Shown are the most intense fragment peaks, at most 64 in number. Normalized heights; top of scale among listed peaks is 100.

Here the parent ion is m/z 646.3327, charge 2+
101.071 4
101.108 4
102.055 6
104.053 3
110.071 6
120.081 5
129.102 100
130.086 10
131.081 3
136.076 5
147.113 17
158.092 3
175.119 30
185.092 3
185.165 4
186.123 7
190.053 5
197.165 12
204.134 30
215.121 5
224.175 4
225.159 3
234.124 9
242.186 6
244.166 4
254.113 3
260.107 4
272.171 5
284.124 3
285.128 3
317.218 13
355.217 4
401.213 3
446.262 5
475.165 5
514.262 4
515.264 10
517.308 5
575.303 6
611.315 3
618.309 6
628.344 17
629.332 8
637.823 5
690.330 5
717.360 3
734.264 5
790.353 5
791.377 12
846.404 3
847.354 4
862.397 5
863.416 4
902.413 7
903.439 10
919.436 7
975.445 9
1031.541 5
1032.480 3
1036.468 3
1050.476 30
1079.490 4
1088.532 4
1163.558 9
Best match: KIMQTDEEIGK
How sure: confident
PTMs: none
Monoisotopic mass: 1290.6490 Da
Cleavages seen: 10 of 10
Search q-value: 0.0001
Protein match: Dr1-associated corepressor (DRAP1, Q14919)
Protein's organism: Homo sapiens
Observed mass: 1290.651 Da
Fragment annotation: 129.102 [y(1)-H2O]; 1050.476 [y(9)]; 204.134 [y(2)]; 147.113 [y(1)]; 317.218 [y(3)]; 791.377 [y(7)]; 130.086 [y(1)-NH3]; 975.445 [b(8)]; 1163.558 [y(10)]; 902.413 [y(8)-NH3]; 186.123 [y(2)-H2O]; 919.436 [y(8)]; 242.186 [b(2)]; 102.055 [imm. E]; 575.303 [y(5)]; 475.165 [internal TDEE]; 690.330 [y(6)]; 446.262 [y(4)]; 637.823 [precursor-NH3++]; 101.108 [a(1)]; 224.175 [b(2)-H2O]; 1088.532 [b(9)]; 355.217 [b(3)-H2O]; 101.071 [imm. Q]; 717.360 [b(6)]; 846.404 [b(7)]; 225.159 [b(2)-NH3]; 104.053 [imm. M]

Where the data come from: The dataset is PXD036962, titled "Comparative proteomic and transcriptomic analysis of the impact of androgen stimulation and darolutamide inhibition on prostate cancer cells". Sample origin: Homo sapiens. Sample details: strain: VCaP; material: prostate cancer cell line. The proteins had been digested by trypsin. The instrument in this experiment was Q Exactive Plus; ions were fragmented by HCD.